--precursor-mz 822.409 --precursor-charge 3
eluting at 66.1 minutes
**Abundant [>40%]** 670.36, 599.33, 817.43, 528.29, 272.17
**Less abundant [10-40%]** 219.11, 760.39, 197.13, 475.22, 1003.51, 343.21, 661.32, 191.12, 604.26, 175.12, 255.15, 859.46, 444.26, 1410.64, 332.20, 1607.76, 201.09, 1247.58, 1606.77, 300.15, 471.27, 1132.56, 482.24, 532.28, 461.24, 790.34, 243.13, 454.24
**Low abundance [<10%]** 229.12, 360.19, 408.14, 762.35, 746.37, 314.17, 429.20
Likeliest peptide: AFIEAEVVPVYDEWFAAGQAPR, firm, 99%
PTMs: none
Formula: C116H165N27O33
Explained intensity: 94%
Protein's organism: Streptomyces peucetius
Identified fragments: 175.12: y1 | 191.12: a2 | 197.13: internal-VP | 201.09: internal-EA | 219.11: b2 | 229.12: internal-EV | 243.13: internal-IE | 255.15: y2-NH3 | 272.17: y2 | 300.15: internal-AEV | 314.17: internal-IEA | 332.20: b3 | 343.21: y3 | 360.19: internal-PVY | 408.14: internal-YDE | 429.20: internal-EAEV | 454.24: y4-NH3 | 461.24: b4 | 471.27: y4 | 475.22: internal-PVYD | 528.29: y5 | 532.28: b5 | 599.33: y6 | 604.26: internal-PVYDE | 661.32: b6 | 670.36: y7 | 760.39: b7 | 790.34: internal-PVYDEW | 817.43: y8 | 859.46: b8 | 1003.51: y9 | 1132.56: y10 | 1247.58: y11 | 1410.64: y12 | 1606.77: y14

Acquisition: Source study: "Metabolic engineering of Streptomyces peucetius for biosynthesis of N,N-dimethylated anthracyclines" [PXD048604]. The sample under study is from Streptomyces peucetius subsp. caesius. Proteins were proteolysed with trypsin. Instrument used: Q Exactive HF. Fragmentation used: HCD.